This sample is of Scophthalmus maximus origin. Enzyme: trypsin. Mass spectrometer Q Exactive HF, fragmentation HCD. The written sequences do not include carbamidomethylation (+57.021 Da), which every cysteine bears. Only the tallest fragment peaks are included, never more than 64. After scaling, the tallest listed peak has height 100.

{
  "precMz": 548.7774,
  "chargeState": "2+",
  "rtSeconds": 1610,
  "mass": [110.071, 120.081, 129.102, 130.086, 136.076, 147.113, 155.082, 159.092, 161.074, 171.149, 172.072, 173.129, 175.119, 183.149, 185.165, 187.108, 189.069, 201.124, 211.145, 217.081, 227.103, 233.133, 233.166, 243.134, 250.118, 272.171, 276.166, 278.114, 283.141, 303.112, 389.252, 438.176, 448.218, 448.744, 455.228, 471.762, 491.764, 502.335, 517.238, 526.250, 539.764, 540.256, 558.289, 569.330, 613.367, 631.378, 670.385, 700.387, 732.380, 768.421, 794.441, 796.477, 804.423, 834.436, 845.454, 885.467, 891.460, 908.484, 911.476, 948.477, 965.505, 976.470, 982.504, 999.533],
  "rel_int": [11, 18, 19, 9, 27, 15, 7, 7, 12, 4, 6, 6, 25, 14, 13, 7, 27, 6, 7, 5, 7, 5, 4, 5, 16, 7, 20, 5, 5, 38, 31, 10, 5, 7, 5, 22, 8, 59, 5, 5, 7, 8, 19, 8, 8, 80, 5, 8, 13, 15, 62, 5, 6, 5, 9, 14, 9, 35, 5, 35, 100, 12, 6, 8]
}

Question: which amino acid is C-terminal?
Arginine (R).

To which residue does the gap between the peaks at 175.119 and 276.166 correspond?
The gap is 101.047, which matches threonine (T), residue mass 101.048.

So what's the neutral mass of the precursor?
Subtract 1.00728 from the m/z and multiply the result by 2: 1095.540 Da.

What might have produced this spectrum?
{"MGNYEILTR": "confident"}

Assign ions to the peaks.
136.076 imm Y
161.074 a2
172.072 int(GN)
175.119 y1
189.069 b2
243.134 int(EI)
250.118 int(NY-28)
276.166 y2
278.114 int(NY)
303.112 b3
389.252 y3
502.335 y4
613.367 y5-18
631.378 y5
794.441 y6
891.460 y7-17
908.484 y7
948.477 y8-17
965.505 y8

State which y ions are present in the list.
y1, y2, y3, y4, y5, y6, y7 and y8.

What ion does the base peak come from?
The peak at m/z 965.505 is assigned to y8, which represents the last 8 residues (GNYEILTR), charge 1+.

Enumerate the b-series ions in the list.
b2 and b3.